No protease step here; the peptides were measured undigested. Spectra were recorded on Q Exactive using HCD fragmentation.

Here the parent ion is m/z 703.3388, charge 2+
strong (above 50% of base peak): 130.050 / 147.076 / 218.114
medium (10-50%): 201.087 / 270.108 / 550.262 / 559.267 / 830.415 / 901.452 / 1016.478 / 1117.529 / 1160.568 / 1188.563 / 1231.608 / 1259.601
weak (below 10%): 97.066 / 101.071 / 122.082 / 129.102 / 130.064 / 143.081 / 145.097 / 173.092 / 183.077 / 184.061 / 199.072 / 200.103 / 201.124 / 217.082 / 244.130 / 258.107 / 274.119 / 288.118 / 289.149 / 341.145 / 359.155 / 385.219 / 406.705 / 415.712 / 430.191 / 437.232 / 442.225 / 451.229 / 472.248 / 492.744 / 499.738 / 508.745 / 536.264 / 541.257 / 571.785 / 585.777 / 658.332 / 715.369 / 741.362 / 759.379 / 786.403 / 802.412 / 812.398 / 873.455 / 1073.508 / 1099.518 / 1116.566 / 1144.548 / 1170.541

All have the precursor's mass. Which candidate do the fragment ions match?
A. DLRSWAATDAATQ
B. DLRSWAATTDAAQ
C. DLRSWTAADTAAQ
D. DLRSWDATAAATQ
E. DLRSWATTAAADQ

C, i.e. DLRSWTAADTAAQ. Counting the matched b and y ions gives 9 for A, 12 for B, 17 for C, 7 for D and 7 for E.

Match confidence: high
Peaks accounted for: 101.07: imm Q, 130.05: y1-17, 143.08: AA internal, 145.10: TA-28 internal, 147.08: y1, 173.09: TA internal, 199.07: DT-18 internal, 200.10: y2-18, 201.09: y2-17, 201.12: a2, 217.08: DT internal, 218.11: y2, 244.13: TAA internal, 258.11: AAD internal, 270.11: ADT-18 internal, 274.12: SW internal, 288.12: ADT internal, 289.15: y3, 359.16: TAAD internal, 385.22: b3, 406.71: b7-18(2+), 415.71: b7(2+), 442.23: b8-18(2+), 451.23: b8(2+), 472.25: b4, 499.74: b9-18(2+), 508.75: b9(2+), 550.26: b10-18(2+), 559.27: b10(2+), 585.78: b11-18(2+), 658.33: b5, 741.36: b6-18, 759.38: b6, 812.40: b7-18, 830.42: b7, 873.46: a8, 901.45: b8, 1016.48: b9, 1099.52: b10-18, 1117.53: b10, 1160.57: a11, 1188.56: b11, 1231.61: a12, 1259.60: b12